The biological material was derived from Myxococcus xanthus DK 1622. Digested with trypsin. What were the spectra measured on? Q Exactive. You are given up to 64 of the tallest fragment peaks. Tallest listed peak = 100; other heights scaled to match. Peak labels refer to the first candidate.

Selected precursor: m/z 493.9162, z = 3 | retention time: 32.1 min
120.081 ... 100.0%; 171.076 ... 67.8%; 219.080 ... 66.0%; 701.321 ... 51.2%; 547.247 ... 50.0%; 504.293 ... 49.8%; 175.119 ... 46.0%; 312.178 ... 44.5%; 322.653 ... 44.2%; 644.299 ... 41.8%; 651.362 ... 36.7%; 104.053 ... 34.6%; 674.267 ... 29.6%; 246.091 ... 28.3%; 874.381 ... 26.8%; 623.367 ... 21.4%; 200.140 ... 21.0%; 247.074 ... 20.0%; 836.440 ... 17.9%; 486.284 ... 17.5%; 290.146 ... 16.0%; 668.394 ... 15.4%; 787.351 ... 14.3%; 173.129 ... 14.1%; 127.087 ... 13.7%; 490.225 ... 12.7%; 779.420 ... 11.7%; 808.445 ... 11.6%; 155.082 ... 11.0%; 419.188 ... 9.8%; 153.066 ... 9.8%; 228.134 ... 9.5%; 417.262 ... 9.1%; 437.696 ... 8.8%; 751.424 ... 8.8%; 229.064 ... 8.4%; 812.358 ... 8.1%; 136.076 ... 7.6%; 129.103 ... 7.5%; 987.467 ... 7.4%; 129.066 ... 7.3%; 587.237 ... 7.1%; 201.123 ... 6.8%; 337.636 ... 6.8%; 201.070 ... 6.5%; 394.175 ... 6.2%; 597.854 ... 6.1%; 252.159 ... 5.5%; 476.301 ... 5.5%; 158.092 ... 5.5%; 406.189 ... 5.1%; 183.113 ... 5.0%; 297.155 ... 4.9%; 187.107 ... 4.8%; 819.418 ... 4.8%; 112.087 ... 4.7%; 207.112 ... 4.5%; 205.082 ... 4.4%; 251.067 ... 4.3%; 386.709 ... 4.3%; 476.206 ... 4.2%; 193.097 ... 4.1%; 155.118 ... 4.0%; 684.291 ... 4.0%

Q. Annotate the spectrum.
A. 112.087 [imm. R-NH3]; 120.081 [imm. F]; 127.087 [b2-NH3^2+]; 129.066 [int(GA)]; 155.082 [int(GP)]; 158.092 [y1-NH3]; 175.119 [y1]; 290.146 [y2]; 322.653 [y6^2+]; 406.189 [y8-H2O^2+]; 417.262 [b3]; 419.188 [y3]; 476.301 [a4]; 486.284 [b4-H2O]; 490.225 [y4]; 504.293 [b4]; 547.247 [y5]; 623.367 [a5]; 644.299 [y6]; 651.362 [b5]; 684.291 [y7-NH3]; 701.321 [y7]; 751.424 [a6]; 779.420 [b6]; 808.445 [a7]; 812.358 [y8-NH3]; 819.418 [b7-NH3]; 836.440 [b7]

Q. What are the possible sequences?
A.
* RLFSFQGPGAEDR [99%]
Probably mixed in: DMMNLSLSC[Carbamidomethyl]DHR, 3+, precursor 493.54. Ions: 247.074 [b2]; 312.178 [y2]; 587.237 [y4]; 674.267 [y5]; 787.351 [y6]; 874.381 [y7]; 987.467 [y8]